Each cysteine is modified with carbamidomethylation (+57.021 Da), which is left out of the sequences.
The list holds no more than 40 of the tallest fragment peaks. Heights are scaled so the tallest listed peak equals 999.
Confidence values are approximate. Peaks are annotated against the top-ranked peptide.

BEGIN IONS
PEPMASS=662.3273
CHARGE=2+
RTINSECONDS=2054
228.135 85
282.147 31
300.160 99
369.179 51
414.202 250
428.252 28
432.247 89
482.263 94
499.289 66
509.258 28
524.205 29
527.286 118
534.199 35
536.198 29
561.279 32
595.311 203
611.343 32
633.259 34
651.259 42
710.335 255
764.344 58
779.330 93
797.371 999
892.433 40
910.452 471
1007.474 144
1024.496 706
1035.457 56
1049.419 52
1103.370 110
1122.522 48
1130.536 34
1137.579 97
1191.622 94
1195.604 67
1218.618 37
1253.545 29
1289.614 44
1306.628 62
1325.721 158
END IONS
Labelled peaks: 228.135 = internal LN, 282.147 = b_3-H2O, 300.160 = b_3, 414.202 = b_4, 428.252 = internal LNLS, 432.247 = y_4, 499.289 = a_5, 527.286 = b_5, 595.311 = y_5, 710.335 = y_6, 797.371 = y_7, 892.433 = y_8-H2O, 910.452 = y_8, 1007.474 = y_9-NH3, 1024.496 = y_9, 1137.579 = y_10
Match: DALNLSDYGEVK, probability 0.99
PTMs: none; Elemental formula: C57H90N14O22; Precursor error: +3.5 ppm; Matched intensity: 73%; Backbone bonds with an ion: 7 of 11; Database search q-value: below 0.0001; From protein: Alpha-glycosyltransferase-like protein Glycosyltransferase family 4 (Fjoh_0338, A5FN53); Residues: 185-196

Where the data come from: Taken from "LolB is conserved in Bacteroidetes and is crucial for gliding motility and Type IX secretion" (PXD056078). Organism of origin: Flavobacterium johnsoniae. Digestion protease: trypsin. Which instrument? timsTOF Pro.